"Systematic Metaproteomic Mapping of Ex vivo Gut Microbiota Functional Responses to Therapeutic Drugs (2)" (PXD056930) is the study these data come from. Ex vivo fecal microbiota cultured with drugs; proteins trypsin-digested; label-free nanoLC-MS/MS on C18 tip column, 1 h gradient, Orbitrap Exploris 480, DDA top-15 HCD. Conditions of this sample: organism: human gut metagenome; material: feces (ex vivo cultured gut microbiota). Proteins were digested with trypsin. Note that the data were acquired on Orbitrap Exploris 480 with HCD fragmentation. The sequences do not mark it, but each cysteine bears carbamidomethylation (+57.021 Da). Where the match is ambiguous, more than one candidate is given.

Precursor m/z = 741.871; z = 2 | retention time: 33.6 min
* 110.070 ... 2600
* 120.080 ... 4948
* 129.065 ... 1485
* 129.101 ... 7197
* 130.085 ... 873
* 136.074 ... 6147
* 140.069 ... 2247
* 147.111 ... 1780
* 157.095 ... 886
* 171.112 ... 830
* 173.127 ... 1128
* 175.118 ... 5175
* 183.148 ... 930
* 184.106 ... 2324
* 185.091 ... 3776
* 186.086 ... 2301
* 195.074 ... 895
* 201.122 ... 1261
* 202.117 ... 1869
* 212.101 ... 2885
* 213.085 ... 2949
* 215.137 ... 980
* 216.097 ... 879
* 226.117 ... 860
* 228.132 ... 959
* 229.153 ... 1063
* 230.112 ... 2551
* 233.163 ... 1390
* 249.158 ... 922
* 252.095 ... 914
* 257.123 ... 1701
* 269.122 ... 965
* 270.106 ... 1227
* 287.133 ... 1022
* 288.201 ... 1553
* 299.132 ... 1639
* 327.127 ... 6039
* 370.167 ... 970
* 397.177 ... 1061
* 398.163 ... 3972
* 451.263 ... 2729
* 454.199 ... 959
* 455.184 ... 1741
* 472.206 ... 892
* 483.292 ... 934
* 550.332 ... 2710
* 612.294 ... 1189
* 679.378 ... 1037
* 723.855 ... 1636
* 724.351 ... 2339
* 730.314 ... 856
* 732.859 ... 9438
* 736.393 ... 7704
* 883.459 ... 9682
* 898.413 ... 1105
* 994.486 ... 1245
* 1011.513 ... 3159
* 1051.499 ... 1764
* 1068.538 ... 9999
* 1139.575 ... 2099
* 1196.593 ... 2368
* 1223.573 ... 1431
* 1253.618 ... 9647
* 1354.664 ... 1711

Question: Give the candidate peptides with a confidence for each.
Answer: QTGGAGQFGEVYLR
Reliability: 0.99

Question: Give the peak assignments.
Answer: {"120.080": "immonium F", "129.065": "internal GA", "136.074": "immonium Y", "175.118": "y1", "186.086": "internal GQ", "202.117": "a2", "212.101": "b2-H2O", "213.085": "b2-NH3", "216.097": "internal TGG", "230.112": "b2", "257.123": "internal AGQ", "269.122": "b3-H2O", "270.106": "b3-NH3", "287.133": "b3", "288.201": "y2", "327.127": "b4-NH3", "397.177": "b5-H2O", "398.163": "b5-NH3", "451.263": "y3", "454.199": "b6-H2O", "455.184": "b6-NH3", "550.332": "y4", "679.378": "y5", "730.314": "b8-NH3", "732.859": "precursor-H2O(2+)", "736.393": "y6", "883.459": "y7", "994.486": "y8-NH3", "1011.513": "y8", "1068.538": "y9", "1139.575": "y10", "1196.593": "y11", "1253.618": "y12", "1354.664": "y13"}

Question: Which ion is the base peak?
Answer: Peak at m/z 1068.538, assigned y9: the last 9 residues (GQFGEVYLR), charge 1+.